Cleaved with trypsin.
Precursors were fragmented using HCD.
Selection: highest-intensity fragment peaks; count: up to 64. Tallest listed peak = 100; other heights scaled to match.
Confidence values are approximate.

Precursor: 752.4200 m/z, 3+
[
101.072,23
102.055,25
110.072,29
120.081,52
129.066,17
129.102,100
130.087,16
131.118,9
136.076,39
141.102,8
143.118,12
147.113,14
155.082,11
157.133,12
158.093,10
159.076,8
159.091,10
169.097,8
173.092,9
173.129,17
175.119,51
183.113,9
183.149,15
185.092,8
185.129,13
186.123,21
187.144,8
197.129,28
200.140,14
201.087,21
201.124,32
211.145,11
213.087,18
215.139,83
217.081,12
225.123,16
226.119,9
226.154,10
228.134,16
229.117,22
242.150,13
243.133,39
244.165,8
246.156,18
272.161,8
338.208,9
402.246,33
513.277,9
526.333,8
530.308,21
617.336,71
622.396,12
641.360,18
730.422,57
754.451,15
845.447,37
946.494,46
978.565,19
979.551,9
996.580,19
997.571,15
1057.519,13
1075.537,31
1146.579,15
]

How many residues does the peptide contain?
It has 21 residues.

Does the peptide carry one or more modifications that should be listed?
Negative.

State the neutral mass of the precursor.
Applying (m/z − 1.00728) × 3 yields 2254.238 Da.

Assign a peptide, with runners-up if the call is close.
ELLGKVQLDLAETDLSQGVAR
Assignment confidence: probable

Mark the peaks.
101.072 is imm(Q), 102.055 is a_1, 157.133 is int(LA-CO), 158.093 is y_1-NH3, 173.092 is int(AE-CO), 173.129 is int(LS-CO), 175.119 is y_1, 183.113 is int(LS-H2O), 185.129 is int(LA), 186.123 is int(GK), 200.140 is int(VQ-CO), 201.087 is int(AE), 201.124 is int(LS), 215.139 is a_2, 217.081 is int(TD), 225.123 is b_2-H2O, 228.134 is int(VQ), 229.117 is int(LD), 242.150 is int(QL), 243.133 is b_2, 246.156 is y_2, 338.208 is b_3-H2O, 402.246 is y_4, 513.277 is y_5-NH3, 530.308 is y_5, 617.336 is y_6, 622.396 is b_6-H2O, 730.422 is y_7, 845.447 is y_8, 946.494 is y_9, 978.565 is b_9-H2O, 979.551 is b_9-NH3, 996.580 is b_9, 1057.519 is y_10-H2O, 1075.537 is y_10, 1146.579 is y_11

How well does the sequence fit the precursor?
The error is +9.4 ppm, given a calculated m/z of 752.4129.